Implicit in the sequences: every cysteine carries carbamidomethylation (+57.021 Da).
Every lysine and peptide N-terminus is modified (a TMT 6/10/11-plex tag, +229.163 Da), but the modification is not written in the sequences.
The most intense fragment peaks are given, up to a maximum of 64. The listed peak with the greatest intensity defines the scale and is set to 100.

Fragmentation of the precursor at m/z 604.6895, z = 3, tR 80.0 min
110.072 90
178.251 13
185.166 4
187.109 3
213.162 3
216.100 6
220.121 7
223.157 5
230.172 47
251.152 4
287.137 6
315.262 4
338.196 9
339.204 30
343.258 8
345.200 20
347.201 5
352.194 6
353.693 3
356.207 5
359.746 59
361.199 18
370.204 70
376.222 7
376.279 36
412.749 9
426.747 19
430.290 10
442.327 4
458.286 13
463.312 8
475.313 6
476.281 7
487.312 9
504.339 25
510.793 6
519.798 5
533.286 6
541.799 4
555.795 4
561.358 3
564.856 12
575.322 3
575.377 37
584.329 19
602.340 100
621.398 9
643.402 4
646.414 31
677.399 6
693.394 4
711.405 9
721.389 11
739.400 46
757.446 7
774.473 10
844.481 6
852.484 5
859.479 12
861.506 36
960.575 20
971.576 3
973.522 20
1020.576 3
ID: unassigned

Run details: The biological material was derived from Desulfitobacterium hafniense DCB-2. The digesting enzyme was trypsin. Which instrument and fragmentation? Orbitrap Fusion Lumos and HCD.